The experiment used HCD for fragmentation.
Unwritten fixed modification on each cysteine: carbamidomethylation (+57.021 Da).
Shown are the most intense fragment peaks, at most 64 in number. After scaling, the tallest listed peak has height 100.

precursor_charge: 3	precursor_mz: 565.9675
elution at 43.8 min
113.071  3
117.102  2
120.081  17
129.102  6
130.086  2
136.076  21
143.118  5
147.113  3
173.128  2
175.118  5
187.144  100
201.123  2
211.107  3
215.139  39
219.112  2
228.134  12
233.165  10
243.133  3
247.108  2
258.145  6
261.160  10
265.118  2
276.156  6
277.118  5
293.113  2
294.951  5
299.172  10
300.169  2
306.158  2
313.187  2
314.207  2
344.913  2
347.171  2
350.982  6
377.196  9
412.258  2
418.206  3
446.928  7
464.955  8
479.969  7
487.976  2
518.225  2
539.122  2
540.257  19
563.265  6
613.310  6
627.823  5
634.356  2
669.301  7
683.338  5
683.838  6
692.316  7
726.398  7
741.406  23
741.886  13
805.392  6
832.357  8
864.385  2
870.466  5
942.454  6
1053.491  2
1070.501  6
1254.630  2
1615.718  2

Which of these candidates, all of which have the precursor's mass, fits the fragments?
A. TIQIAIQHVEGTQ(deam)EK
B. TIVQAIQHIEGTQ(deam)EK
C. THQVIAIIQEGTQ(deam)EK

Selected: B, TIVQAIQHIEGTQ(deam)EK. Count the b and y ions that match: 5 for A, 11 for B and 4 for C.

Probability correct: 0.99
Interpreted peaks:
* 129.10 = y1-H2O
* 130.09 = y1-NH3
* 147.11 = y1
* 187.14 = a2
* 215.14 = b2
* 228.13 = int(VQ)
* 243.13 = int(IE)
* 258.15 = y2-H2O
* 276.16 = y2
* 299.17 = int(VQA)
* 313.19 = int(QAI)
* 314.21 = b3
* 412.26 = int(IVQA)
* 563.27 = y5
* 627.82 = y11²⁺
* 683.34 = y12-NH3²⁺
* 683.84 = y12-NH3²⁺ isotope
* 692.32 = y6
* 805.39 = y7
* 942.45 = y8
* 1053.49 = y9-NH3
* 1070.50 = y9
* 1254.63 = y11